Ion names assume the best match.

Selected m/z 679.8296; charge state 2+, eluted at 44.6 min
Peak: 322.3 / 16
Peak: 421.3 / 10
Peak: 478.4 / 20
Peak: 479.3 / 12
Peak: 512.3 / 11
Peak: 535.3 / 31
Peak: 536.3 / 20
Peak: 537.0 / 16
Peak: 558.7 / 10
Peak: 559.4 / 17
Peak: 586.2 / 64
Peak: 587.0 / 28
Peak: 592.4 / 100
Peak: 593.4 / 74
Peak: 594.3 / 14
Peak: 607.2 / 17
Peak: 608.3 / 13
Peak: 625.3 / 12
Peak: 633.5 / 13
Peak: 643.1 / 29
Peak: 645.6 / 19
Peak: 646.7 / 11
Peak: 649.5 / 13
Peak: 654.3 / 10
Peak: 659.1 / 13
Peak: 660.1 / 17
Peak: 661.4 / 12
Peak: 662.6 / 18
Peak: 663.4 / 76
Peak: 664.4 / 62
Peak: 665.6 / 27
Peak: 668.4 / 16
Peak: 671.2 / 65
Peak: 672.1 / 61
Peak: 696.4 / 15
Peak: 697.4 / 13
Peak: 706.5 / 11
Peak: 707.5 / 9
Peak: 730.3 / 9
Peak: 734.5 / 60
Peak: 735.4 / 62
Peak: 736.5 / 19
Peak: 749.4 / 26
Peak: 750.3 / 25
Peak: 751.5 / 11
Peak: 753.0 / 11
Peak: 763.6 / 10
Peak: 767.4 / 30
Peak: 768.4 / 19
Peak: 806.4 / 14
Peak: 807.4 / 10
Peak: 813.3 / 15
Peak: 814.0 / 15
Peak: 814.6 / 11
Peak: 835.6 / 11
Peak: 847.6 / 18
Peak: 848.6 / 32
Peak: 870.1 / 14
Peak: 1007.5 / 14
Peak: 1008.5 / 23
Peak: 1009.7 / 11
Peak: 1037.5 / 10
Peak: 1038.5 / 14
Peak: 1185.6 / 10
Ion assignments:
322.3 → y2 +FR
421.3 → y3 +V
478.4 → y4 +G
535.3 → y5 +G
592.4 → y6 +G
663.4 → y7 +A
734.5 → y8 +A
847.6 → y9 +L
1007.5 → y10 +C[Carbamidomethyl]
586.2 → y11(2+) +Y
512.3 → b4
625.3 → b5 +L
696.4 → b6 +A
767.4 → b7 +A
1037.5 → b11
607.2 → b5-H2O
749.4 → b7-H2O
806.4 → b8-H2O
671.2 → precursor-H2O(2+)
768.4 → b7 isotope
Call: TSYC[Carbamidomethyl]LAAGGGVFR
Est. probability: 99%
Modified residues: carbamidomethylation on C4
Elemental formula: C59H91N17O18S
Matched intensity: 42%
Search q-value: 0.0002
Source protein: Alpha-tectorin (Tecta, O08523)
Taxon: Mus musculus
Residues the ladder does not order: T1-S2, F12-R13

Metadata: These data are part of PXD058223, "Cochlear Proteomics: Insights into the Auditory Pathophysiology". The origin of the sample is Mus musculus. Sample details: strain: BALB/c; material: cochlea. Protease for the digest: trypsin. MS instrument: LTQ Orbitrap Velos | fragmentation: CID. The fragment scans are low resolution (about ±0.5 m/z).